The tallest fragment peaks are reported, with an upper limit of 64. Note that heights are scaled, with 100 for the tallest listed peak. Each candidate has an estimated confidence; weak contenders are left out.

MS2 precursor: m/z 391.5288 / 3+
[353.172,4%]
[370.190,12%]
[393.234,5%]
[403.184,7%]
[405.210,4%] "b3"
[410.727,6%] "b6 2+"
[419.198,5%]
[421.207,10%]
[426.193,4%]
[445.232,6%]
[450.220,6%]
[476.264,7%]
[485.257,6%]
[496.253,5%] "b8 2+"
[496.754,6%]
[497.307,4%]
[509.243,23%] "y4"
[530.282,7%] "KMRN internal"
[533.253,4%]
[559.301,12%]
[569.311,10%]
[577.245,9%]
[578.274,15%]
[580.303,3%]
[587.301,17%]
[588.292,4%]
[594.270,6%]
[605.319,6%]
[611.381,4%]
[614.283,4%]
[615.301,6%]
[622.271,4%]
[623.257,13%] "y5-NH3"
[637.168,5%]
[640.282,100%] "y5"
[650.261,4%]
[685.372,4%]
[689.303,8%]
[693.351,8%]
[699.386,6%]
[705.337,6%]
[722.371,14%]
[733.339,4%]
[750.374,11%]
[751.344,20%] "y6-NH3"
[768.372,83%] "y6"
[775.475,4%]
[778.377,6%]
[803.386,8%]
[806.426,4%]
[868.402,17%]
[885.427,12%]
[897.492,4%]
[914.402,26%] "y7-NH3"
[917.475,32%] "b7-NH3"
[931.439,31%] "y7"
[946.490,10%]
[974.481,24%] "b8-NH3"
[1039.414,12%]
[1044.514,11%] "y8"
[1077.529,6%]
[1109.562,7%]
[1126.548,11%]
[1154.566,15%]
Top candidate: QLYKMRNGY
P(correct): 0.99
Also possible: n/a
Molecular formula: C52H81N15O14S
Calculated mass: 1171.5808 Da
Bonds covered: 7 of 8
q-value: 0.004
Protein match: Proteasome subunit beta type-2 (PSMB2, P49721)
Position in protein: 65-73
Residues the ladder does not order: N7-G8

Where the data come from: This one is from Homo sapiens. Pleural effusion cells lysed; HLA class I complexes immunoprecipitated with W6/32 on Protein A resin, eluted with 10% acetic acid, filtered through a 5 kDa cutoff; Evosep One Whisper 20 SPD, timsTOF Pro 2 DDA with iRT peptides. The sample: material: pleural effusion cells; clinical group: epithelioid malignant pleural mesothelioma; extract: HLA class I peptides (W6/32 immunoprecipitation). The analysis was done without digesting the sample with a protease. Run on Bruker Daltonics timsTOF series.